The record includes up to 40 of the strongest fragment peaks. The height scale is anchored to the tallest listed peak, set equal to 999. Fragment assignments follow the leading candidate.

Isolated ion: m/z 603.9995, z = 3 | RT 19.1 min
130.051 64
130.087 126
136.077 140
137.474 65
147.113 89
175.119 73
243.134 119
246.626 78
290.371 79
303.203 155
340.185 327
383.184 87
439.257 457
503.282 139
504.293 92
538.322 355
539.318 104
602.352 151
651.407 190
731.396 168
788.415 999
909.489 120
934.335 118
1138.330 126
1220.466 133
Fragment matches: y1-NH3 (130.087) | y1 (147.113) | internal LE (243.134) | y3 (303.203) | b3 (340.185) | b4 (439.257) | y5 (503.282) | b5 (538.322) | y6 (602.352) | b6 (651.407) | y7 (731.396) | y8 (788.415) | b8 (909.489)
Peptide candidates:
* PLEVVLEELGEVAEGVK, 99%
Calculated mass: 1808.9771 Da
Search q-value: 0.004
From protein: Glycerol-3-phosphate dehydrogenase [NAD(P)+] (gpsA, O25614)
Protein positions: 254-270
Observed mass: 1808.977 Da
Residues the ladder does not order: P1-E3, A13-E14, G15-V16

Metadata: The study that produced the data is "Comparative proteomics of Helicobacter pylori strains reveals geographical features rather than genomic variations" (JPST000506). The sample: organism: Helicobacter pylori. enzyme=trypsin.